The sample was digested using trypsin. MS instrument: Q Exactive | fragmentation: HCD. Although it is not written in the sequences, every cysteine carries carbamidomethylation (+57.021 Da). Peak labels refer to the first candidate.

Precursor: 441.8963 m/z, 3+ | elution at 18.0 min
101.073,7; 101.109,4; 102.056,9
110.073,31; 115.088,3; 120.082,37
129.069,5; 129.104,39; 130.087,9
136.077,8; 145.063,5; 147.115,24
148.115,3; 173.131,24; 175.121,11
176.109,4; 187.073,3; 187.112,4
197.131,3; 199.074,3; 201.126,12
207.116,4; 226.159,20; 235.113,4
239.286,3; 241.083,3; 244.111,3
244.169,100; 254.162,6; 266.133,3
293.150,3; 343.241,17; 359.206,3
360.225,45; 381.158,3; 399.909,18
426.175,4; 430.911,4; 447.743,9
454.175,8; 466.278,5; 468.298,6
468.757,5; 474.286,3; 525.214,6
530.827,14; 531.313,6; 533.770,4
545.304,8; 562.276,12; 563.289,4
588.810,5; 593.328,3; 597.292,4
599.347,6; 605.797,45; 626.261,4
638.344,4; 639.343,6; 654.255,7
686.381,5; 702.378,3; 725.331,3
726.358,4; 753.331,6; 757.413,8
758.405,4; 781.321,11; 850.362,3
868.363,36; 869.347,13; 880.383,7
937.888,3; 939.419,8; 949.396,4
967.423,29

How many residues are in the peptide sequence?
It contains 13 residues.

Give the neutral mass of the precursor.
1322.667 Da, where the mass equals 3 times (m/z − 1.00728).

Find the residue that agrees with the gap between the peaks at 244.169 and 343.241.
It works out to 99.072, which fits valine (V) (residue mass 99.068).

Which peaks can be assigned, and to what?
244.169 y2, 605.797 y12^2, 129.104 y1-H2O, 110.073 H immonium, 173.131 a2, 147.115 y1, 226.159 y2-H2O, 343.241 y3, 201.126 b2, 562.276 y11^2, 102.056 E immonium, 447.743 y8^2, 130.087 y1-NH3, 757.413 y7, 686.381 y6, 101.109 K immonium, 533.770 y10^2, 381.158 internal-GDHA

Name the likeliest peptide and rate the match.
ISGGDHAEVDVPK - 99%

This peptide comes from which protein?
Tenascin (TNC, P24821), residues 930 to 942.

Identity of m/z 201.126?
m/z 201.126, ion b2, the first 2 residues (IS), charge 1+.

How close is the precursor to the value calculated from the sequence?
Compared with the calculated m/z (441.8895), the error amounts to +15.4 ppm.